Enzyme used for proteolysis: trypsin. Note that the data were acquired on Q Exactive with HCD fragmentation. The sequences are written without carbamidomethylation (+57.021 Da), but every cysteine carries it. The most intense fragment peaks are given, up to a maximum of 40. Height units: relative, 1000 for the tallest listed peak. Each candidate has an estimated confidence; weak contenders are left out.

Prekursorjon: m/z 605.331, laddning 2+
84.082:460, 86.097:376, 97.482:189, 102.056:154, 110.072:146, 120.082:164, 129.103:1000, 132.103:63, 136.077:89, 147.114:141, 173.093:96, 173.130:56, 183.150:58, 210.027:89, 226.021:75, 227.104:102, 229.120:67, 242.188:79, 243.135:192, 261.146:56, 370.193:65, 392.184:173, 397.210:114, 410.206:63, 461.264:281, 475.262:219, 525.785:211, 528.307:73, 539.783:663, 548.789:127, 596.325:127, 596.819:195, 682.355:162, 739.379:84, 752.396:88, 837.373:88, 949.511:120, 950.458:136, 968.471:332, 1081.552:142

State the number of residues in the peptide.
It contains 11 residues.

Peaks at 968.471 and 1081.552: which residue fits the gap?
Delta = 113.081; match: leucine or isoleucine (L/I) (residue mass 113.084).

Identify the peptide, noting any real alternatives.
KLSESHGPLEL (0.99)

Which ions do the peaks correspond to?
y1 at 132.103 | y2 at 261.146 | y5 at 528.307 | y7 at 752.396 | y9 at 968.471 | y10 at 1081.552 | b2 at 242.188 | b6 at 682.355 | b7 at 739.379 | b7 2+ at 370.193 | b9 at 949.511 | b9 2+ at 475.262 | b10 2+ at 539.783 | y2-H2O at 243.135 | y9-H2O at 950.458 | b8-NH3 2+ at 410.206 | precursor-H2O 2+ at 596.325 | precursor-NH3 2+ at 596.819 | internal-GPLE at 397.210 | immonium K-NH3 at 84.082 | immonium L/I at 86.097 | immonium E at 102.056 | immonium H at 110.072